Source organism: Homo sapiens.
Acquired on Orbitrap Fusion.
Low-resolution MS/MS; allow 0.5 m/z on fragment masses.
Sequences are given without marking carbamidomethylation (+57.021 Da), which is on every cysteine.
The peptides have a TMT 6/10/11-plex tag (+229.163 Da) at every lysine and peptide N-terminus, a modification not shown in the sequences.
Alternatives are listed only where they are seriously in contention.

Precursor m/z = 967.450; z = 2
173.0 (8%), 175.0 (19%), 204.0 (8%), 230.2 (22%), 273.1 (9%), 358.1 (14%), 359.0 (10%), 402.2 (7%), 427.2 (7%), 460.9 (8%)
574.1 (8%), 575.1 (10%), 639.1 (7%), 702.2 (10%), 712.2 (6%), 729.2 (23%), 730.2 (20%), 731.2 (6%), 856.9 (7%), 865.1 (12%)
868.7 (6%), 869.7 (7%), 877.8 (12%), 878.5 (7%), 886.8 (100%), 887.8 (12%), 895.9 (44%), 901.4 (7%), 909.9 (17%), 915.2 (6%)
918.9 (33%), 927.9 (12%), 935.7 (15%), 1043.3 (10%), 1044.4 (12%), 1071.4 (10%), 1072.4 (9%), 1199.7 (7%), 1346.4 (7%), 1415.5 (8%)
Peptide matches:
#1 QS(ph)FTM(ox)VADTPENLR [0.90]
#2 QSFT(ph)M(ox)VADTPENLR [0.10]
These differ only in where the modification sits.
Formula: C76[13C]4H130N20[15N]O30PS
Theoretical neutral mass: 1932.8855 Da
Matched intensity: 22%
Cleavages seen: 5 of 13
Protein match: LIM and SH3 domain protein 1 (LASP1, Q14847)
Neutral mass: 1932.885 Da
Order not shown by the fragments: S2-V6, A7-D8, T9-E11, N12-L13
Marked peaks (top candidate):
mz,ion
918.9,precursor-H3PO4^2
729.2,y6
175.0,y1
358.1,b1
574.1,b3-H3PO4
427.2,b2-H3PO4
402.2,y3
915.2,y8
712.2,y6-NH3